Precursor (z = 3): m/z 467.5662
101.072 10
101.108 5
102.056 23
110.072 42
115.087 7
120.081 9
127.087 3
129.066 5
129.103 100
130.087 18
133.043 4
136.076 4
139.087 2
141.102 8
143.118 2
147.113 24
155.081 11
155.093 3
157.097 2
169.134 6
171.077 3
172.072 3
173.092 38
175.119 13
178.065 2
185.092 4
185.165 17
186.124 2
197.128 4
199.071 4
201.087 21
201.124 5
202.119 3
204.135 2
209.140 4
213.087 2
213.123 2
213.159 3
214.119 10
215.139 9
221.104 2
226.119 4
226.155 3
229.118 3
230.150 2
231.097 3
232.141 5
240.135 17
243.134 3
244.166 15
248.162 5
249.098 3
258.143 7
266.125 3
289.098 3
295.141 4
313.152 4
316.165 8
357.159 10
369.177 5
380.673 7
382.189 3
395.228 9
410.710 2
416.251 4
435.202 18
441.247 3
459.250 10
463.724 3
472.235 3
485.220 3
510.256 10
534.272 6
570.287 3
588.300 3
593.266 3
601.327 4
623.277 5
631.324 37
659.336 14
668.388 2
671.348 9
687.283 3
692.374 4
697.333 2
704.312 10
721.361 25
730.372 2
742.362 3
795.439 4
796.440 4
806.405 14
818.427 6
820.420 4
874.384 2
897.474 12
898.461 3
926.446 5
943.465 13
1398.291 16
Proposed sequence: AEEKPSQPVC(+57.02)QK, probability 0.99
Modifications: carbamidomethylation on C10
Mass error: +0.1 ppm
Share of listed intensity explained: 44%
Bond coverage: 6 of 11
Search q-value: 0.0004
Source protein: Transducin beta-like protein 2 (Tbl2, Q9R099)
Marked peaks: 101.072 immonium Q; 101.108 immonium K; 102.056 immonium E; 129.103 y1-H2O+; 130.087 y1-NH3+; 133.043 immonium C(cam); 147.113 y1+; 173.092 a2+; 201.087 b2+; 221.104 b4-NH3++; 258.143 y2-NH3+; 295.141 int(PSQ-H2O); 313.152 int(PSQ); 316.165 y5++; 357.159 int(PVC(+57.02)); 435.202 y3+; 441.247 int(KPSQ); 463.724 y8-NH3++; 472.235 y8++; 485.220 int(QPVC(+57.02)); 534.272 y4+; 631.324 y5+; 742.362 y6-NH3+; 926.446 y8-NH3+; 943.465 y8+

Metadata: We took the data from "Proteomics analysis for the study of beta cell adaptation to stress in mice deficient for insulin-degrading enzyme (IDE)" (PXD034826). Species: Mus musculus. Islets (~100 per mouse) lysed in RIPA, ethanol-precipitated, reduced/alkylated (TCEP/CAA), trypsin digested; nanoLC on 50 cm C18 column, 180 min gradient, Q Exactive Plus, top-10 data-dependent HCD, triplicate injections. Sample conditions: strain: NOD; material: pancreatic islets. Digestion was done with trypsin. These are deconvoluted peaks, so an ion of higher charge, the precursor included, can appear at its 1+ m/z.